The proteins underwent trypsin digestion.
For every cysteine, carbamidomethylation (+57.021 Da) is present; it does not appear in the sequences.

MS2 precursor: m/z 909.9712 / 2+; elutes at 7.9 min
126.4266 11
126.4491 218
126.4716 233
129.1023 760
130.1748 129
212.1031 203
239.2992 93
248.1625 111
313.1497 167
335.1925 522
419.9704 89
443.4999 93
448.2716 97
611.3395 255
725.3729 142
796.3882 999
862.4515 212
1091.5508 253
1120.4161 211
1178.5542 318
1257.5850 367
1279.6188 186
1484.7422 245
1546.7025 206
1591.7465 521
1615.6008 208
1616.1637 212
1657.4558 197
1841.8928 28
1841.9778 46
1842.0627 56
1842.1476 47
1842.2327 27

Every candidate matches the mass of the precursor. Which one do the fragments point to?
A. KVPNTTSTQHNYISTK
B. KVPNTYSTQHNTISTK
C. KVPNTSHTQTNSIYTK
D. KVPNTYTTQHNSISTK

The answer is A.

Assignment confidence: 99%
Peak annotations:
* 129.1023 = y(1)-H2O
* 212.1031 = int(PN)
* 248.1625 = y(2)
* 313.1497 = int(PNT)
* 335.1925 = y(3)
* 448.2716 = y(4)
* 611.3395 = y(5)
* 725.3729 = y(6)
* 796.3882 = y(14)^2+
* 862.4515 = y(7)
* 1091.5508 = y(9)
* 1279.6188 = y(11)
* 1484.7422 = b(13)
* 1591.7465 = y(14)